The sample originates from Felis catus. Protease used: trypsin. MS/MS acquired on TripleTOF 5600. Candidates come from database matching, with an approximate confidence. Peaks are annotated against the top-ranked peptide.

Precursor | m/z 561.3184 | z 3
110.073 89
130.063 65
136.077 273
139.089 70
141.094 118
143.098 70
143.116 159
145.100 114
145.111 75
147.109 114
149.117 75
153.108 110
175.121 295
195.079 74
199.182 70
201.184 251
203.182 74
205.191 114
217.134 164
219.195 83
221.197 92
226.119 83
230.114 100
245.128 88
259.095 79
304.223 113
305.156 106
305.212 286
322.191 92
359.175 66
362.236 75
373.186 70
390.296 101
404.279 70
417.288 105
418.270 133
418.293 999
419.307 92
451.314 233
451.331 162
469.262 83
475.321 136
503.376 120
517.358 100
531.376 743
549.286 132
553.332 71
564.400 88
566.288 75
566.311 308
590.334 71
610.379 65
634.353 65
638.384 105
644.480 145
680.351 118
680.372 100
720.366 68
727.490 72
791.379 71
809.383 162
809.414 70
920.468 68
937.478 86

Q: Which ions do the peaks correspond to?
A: 175.121 (y1), 322.191 (y2), 469.262 (y3), 566.311 (y4), 680.351 (y5), 809.383 (y6), 418.293 (b1), 531.376 (b2), 305.156 (y2-NH3), 549.286 (y4-NH3), 791.379 (y6-H2O), 727.490 (b4-H2O), 390.296 (a1), 503.376 (a2), 305.212 (whole tag)

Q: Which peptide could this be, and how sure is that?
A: [iTRAQ8plex]-ILLTQENPFFR 99%